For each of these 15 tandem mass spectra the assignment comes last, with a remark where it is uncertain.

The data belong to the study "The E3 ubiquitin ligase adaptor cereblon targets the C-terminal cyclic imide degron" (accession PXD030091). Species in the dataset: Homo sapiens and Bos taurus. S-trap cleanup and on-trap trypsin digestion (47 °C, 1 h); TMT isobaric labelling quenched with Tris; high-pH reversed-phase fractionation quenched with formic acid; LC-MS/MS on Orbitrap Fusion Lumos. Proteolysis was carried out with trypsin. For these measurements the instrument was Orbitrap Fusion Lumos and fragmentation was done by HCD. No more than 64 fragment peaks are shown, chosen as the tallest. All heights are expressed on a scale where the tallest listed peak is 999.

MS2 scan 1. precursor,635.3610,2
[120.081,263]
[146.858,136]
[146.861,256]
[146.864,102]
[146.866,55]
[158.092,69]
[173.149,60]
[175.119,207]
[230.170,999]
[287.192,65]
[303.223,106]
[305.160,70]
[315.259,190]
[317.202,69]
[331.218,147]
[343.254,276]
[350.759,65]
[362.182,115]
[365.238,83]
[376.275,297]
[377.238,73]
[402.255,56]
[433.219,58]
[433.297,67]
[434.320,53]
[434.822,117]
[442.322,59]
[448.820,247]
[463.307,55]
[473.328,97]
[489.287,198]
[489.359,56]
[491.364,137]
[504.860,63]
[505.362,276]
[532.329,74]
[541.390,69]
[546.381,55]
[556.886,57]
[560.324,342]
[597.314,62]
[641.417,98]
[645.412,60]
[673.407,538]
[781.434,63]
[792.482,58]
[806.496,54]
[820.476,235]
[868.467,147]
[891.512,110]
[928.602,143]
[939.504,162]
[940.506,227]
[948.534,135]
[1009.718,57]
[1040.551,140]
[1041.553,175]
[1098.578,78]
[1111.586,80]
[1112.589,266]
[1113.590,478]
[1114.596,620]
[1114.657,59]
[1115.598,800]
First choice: (tmt)-TASALFAGFR (0.99)
PTMs: a TMT 6/10/11-plex tag on the N-terminus
Chemical formula: C56[13C]4H93N14[15N]O15
Calculated monoisotopic mass: 1268.7080 Da
Precursor mass error: -0.4 ppm
Cleavages seen: 9 of 9
Interpreted peaks:
175.119	y1
597.314	y5
781.434	y7
868.467	y8
939.504	y9
331.218	b1
402.255	b2
489.287	b3
560.324	b4
673.407	b5
820.476	b6
891.512	b7
948.534	b8
158.092	y1-NH3
305.160	y2-NH3
362.182	y3-NH3
433.219	y4-NH3
303.223	a1
532.329	a4
645.412	a5
792.482	a6
120.081	F immonium
230.170	whole tag

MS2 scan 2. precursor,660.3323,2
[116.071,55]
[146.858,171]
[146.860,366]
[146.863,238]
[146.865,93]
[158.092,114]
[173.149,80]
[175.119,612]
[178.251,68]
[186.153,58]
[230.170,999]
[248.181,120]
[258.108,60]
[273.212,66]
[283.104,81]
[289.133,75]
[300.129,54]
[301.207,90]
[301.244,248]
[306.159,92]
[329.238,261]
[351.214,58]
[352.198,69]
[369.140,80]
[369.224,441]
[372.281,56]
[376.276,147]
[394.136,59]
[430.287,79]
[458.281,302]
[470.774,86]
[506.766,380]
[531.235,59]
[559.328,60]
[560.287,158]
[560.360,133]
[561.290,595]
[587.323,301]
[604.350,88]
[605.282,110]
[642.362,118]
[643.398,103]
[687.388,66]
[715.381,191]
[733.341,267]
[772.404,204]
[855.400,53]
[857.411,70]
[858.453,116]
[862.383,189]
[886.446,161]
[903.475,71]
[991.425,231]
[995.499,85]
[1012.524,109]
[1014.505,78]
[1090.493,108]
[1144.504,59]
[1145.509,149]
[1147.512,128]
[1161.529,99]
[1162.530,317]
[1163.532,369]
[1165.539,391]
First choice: (tmt)-VEEQGNQMR (0.99)
PTMs: a TMT 6/10/11-plex tag on the N-terminus
Chemical formula: C50[13C]4H91N16[15N]O19S
Calculated monoisotopic mass: 1318.6502 Da
Precursor mass error: -0.1 ppm
Cleavages seen: 8 of 8
Interpreted peaks:
175.119	y1
306.159	y2
605.282	y5
733.341	y6
862.383	y7
991.425	y8
329.238	b1
458.281	b2
587.323	b3
715.381	b4
772.404	b5
886.446	b6
1014.505	b7
158.092	y1-NH3
289.133	y2-NH3
531.235	y4-NH3
301.244	a1
430.287	a2
559.328	a3
687.388	a4
858.453	a6
300.129	QGN internal
230.170	whole tag

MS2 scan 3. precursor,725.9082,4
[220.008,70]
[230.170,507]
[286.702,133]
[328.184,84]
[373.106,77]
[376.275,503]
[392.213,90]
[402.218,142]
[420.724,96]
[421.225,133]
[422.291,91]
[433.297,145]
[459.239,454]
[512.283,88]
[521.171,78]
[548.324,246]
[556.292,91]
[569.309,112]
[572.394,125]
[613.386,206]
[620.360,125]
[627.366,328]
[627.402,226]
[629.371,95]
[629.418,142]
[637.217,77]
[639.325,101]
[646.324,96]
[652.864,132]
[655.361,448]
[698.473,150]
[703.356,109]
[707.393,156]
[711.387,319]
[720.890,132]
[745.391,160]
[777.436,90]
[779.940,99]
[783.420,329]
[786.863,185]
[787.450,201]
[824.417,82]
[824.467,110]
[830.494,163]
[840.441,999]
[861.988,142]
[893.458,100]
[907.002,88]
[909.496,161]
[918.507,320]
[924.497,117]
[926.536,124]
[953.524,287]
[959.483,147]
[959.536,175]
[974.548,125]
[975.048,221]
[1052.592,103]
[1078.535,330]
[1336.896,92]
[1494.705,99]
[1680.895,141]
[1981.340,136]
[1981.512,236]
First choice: (tmt)-GDGPVQGIINFEQK(tmt)ESNGPVK(tmt) (0.99)
PTMs: a TMT 6/10/11-plex tag on the N-terminus, a TMT 6/10/11-plex tag on K14 and a TMT 6/10/11-plex tag on K21
Chemical formula: C120[13C]12H213N30[15N]3O39
Calculated monoisotopic mass: 2899.6012 Da
Precursor mass error: +0.9 ppm
Cleavages seen: 13 of 20
Interpreted peaks:
376.275	y1
572.394	y3
286.702	y3++
629.418	y4
830.494	y6
959.536	y7
787.450	y10++
974.548	y13++
402.218	b2
459.239	b3
556.292	b4
655.361	b5
783.420	b6
840.441	b7
953.524	b8
909.496	y12-NH3++
627.366	a5
230.170	whole tag
975.048	y13++ isotope

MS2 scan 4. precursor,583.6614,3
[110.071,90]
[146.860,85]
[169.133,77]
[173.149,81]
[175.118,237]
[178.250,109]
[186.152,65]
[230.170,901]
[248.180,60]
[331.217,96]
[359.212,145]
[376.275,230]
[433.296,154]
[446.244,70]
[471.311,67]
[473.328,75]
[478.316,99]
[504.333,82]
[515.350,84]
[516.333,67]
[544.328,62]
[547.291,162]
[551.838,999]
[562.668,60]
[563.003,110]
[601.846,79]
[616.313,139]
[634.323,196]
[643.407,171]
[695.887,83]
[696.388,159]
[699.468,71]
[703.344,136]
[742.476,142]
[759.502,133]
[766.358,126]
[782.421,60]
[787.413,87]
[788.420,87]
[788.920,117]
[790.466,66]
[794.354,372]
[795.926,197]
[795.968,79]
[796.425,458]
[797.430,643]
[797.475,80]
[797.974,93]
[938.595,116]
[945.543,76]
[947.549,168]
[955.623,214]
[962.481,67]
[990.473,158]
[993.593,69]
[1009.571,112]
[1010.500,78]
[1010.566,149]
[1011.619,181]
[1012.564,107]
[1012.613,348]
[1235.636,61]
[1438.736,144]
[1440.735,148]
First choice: (tmt)-ESTSC(cam)PVVQK(tmt)R (0.99)
PTMs: a TMT 6/10/11-plex tag on the N-terminus, carbamidomethylation on C5 and a TMT 6/10/11-plex tag on K10
Chemical formula: C68[13C]8H131N19[15N]2O23S
Calculated monoisotopic mass: 1747.9656 Da
Precursor mass error: -1.9 ppm
Cleavages seen: 7 of 10
Interpreted peaks:
175.118	y1
759.502	y4
955.623	y6
478.316	y6++
601.846	y8++
695.887	y10++
359.212	b1
446.244	b2
547.291	b3
634.323	b4
794.354	b5
990.473	b7
515.350	y2-NH3
643.407	y3-NH3
742.476	y4-NH3
938.595	y6-NH3
616.313	b4-H2O
331.217	a1
766.358	a5
962.481	a7
230.170	whole tag

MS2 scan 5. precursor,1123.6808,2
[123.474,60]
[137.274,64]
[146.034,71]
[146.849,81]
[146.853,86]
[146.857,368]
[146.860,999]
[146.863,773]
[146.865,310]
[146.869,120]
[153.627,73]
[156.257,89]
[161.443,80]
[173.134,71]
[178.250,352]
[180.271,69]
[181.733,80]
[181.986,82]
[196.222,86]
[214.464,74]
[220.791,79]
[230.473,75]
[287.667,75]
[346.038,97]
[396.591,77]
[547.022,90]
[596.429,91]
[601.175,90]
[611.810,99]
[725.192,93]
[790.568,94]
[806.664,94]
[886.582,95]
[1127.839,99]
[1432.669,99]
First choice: none found

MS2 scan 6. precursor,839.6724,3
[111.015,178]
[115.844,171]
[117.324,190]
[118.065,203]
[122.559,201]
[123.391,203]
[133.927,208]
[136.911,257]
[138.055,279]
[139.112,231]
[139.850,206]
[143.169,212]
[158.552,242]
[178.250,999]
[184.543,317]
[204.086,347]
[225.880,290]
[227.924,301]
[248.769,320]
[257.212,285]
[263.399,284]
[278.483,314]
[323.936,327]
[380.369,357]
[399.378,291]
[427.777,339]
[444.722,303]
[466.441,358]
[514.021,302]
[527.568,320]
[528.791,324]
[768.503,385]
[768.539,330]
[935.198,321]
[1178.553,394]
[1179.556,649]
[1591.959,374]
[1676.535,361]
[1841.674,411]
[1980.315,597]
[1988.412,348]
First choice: none found

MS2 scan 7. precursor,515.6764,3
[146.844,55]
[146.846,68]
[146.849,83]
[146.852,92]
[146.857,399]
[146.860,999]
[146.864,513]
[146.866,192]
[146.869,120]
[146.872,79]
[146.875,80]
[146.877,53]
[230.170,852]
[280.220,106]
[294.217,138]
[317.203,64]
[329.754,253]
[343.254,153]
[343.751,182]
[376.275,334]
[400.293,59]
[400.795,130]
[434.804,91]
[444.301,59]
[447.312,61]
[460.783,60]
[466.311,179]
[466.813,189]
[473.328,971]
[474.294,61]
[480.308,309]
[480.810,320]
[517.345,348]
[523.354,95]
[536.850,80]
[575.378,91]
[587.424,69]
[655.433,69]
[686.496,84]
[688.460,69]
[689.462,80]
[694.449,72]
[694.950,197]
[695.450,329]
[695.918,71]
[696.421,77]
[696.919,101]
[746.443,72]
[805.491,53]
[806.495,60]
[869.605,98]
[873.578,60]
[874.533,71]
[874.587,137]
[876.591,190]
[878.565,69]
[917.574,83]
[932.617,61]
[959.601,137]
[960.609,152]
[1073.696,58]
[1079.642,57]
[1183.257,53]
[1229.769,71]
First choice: (tmt)-K(tmt)VIC(cam)IPK(tmt) (0.85)
PTMs: a TMT 6/10/11-plex tag on the N-terminus, a TMT 6/10/11-plex tag on K1, carbamidomethylation on C4 and a TMT 6/10/11-plex tag on K7
Chemical formula: C63[13C]12H132N13[15N]3O15S
Calculated monoisotopic mass: 1544.0092 Da
Precursor mass error: -1.2 ppm
Cleavages seen: 6 of 6
Interpreted peaks:
376.275	y1
473.328	y2
746.443	y4
587.424	b1
294.217	b1++
686.496	b2
343.751	b2++
400.293	b3++
959.601	b4
480.308	b4++
536.850	b5++
230.170	whole tag
480.810	b4++ isotope
960.609	b4 isotope

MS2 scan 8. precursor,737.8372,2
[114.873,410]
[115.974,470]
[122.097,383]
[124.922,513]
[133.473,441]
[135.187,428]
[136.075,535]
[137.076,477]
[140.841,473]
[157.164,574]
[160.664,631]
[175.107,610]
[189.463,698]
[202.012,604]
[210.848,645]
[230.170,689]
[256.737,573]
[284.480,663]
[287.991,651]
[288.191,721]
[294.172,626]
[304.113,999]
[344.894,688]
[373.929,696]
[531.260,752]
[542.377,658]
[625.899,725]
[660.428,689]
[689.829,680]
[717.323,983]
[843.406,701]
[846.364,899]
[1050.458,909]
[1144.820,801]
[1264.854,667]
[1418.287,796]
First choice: no peptide assigned

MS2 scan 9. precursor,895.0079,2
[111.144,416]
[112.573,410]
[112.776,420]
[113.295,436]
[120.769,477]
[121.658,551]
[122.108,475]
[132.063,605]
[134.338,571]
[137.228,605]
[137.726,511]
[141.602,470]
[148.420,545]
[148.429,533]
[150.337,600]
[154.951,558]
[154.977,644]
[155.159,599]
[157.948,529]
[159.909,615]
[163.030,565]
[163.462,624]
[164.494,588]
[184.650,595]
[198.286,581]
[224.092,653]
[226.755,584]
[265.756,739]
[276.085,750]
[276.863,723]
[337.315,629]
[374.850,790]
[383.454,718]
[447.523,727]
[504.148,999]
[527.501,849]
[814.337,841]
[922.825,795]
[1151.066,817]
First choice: no peptide assigned

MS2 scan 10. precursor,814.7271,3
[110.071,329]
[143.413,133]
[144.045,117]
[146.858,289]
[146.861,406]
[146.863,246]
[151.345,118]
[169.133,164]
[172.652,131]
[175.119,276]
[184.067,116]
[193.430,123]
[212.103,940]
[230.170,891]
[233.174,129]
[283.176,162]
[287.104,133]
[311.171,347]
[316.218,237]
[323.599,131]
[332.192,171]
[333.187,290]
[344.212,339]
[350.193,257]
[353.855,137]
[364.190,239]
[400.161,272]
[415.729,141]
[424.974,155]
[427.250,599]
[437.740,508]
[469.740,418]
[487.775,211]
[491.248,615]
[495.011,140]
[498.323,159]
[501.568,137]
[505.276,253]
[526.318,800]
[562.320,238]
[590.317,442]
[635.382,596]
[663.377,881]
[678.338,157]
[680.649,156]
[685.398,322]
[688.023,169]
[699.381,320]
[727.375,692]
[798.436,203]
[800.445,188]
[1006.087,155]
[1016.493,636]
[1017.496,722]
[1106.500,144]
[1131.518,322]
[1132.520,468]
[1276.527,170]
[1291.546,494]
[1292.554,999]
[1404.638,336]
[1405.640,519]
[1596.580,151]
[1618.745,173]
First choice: unknown

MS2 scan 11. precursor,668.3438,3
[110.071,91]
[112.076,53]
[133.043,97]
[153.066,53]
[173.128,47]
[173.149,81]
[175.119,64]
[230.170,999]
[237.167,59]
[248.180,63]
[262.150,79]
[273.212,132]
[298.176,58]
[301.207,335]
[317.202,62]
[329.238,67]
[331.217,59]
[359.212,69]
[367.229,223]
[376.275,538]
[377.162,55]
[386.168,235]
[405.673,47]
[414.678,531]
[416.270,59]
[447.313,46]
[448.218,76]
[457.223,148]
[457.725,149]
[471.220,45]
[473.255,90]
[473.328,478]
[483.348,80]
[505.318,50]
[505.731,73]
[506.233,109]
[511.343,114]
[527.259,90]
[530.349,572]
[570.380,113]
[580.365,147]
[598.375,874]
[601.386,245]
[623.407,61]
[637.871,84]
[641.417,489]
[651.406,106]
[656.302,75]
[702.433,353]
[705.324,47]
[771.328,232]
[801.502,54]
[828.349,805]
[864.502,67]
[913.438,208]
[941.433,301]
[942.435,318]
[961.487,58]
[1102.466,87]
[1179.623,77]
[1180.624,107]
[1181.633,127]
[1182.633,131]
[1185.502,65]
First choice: (tmt)-HC(cam)EDGIC(cam)TVTAGPK(tmt) (0.98)
PTMs: a TMT 6/10/11-plex tag on the N-terminus, carbamidomethylation on C2, carbamidomethylation on C7 and a TMT 6/10/11-plex tag on K14
Chemical formula: C78[13C]8H141N21[15N]2O27S2
Calculated monoisotopic mass: 2002.0018 Da
Precursor mass error: +3.9 ppm
Cleavages seen: 12 of 13
Interpreted peaks:
376.275	y1
473.328	y2
237.167	y2++
530.349	y3
601.386	y4
702.433	y5
801.502	y6
367.229	b1
527.259	b2
656.302	b3
771.328	b4
386.168	b4++
828.349	b5
414.678	b5++
941.433	b6
471.220	b6++
377.162	b4-H2O++
405.673	b5-H2O++
913.438	a6
110.071	H immonium
133.043	C(cam) immonium
230.170	whole tag
942.435	b6 isotope

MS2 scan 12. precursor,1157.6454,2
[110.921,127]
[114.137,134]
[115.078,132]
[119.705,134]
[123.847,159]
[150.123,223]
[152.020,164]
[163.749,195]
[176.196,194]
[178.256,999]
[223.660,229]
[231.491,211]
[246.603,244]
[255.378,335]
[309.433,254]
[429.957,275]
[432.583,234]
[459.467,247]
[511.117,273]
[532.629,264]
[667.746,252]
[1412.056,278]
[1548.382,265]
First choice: none found

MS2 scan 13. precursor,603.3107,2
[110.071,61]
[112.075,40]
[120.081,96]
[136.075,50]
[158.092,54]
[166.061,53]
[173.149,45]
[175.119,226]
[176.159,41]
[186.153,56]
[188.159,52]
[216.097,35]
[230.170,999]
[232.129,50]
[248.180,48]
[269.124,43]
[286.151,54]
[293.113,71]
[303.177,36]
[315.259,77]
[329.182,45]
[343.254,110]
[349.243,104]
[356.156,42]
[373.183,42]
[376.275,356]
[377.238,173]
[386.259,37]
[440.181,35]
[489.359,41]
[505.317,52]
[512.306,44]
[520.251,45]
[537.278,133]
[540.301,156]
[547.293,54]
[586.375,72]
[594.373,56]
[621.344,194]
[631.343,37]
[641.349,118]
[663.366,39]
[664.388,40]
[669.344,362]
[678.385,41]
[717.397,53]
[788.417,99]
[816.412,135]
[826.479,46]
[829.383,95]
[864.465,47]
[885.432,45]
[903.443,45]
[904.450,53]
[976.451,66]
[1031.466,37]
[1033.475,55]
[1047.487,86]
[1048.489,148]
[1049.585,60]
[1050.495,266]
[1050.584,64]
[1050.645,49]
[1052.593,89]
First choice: (tmt)-FYEFSQR (0.90)
PTMs: a TMT 6/10/11-plex tag on the N-terminus
Chemical formula: C54[13C]4H81N12[15N]O15
Calculated monoisotopic mass: 1204.6080 Da
Precursor mass error: -0.9 ppm
Cleavages seen: 6 of 6
Interpreted peaks:
175.119	y1
303.177	y2
537.278	y4
829.383	y6
377.238	b1
540.301	b2
669.344	b3
816.412	b4
903.443	b5
158.092	y1-NH3
286.151	y2-NH3
373.183	y3-NH3
520.251	y4-NH3
885.432	b5-H2O
349.243	a1
512.306	a2
641.349	a3
788.417	a4
440.181	YEF internal
120.081	F immonium
136.075	Y immonium
230.170	whole tag

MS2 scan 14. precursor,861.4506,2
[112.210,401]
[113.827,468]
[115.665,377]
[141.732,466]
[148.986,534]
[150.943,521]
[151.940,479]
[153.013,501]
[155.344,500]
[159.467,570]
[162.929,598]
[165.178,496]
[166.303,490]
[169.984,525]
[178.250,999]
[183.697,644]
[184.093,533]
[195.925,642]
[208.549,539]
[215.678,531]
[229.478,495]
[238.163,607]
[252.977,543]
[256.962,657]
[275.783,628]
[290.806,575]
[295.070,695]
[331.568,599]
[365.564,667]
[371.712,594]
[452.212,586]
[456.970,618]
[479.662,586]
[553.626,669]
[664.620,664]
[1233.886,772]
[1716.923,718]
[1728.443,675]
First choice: unidentified

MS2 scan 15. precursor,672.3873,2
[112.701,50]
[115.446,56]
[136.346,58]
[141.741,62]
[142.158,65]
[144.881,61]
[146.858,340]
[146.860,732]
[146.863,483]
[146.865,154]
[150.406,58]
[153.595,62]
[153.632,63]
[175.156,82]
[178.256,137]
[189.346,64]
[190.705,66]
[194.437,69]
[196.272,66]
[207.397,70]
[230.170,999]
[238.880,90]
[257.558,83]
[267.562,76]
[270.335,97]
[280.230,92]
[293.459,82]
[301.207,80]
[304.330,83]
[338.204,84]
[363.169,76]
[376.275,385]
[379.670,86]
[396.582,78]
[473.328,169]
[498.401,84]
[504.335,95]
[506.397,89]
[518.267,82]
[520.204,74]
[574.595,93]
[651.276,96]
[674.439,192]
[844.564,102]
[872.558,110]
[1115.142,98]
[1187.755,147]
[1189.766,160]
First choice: unidentified